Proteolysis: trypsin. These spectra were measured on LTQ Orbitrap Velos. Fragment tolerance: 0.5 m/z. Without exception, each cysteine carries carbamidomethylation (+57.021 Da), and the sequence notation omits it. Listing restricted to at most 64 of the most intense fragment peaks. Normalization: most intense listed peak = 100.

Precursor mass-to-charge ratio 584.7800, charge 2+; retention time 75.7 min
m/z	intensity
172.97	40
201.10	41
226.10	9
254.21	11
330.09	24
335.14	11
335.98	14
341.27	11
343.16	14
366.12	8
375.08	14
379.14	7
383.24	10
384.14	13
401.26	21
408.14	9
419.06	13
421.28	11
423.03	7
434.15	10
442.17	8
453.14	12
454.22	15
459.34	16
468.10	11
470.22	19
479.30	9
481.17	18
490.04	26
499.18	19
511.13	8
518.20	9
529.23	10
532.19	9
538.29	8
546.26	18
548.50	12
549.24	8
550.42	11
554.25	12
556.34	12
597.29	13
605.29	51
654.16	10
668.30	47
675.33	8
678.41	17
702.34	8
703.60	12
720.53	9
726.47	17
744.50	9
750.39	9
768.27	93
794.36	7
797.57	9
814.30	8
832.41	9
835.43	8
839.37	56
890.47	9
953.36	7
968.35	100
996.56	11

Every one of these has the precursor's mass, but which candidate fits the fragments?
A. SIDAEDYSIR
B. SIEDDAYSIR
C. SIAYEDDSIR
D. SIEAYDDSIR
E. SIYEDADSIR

The answer is D. Number of matched b and y ions: 5 for A, 7 for B, 6 for C, 10 for D and 5 for E.

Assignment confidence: secure
Assigned peaks: 172.97: a2, 201.10: b2, 330.09: b3, 375.08: y3, 401.26: b4, 546.26: b5-H2O, 605.29: y5, 768.27: y6, 794.36: b7, 839.37: y7, 968.35: y8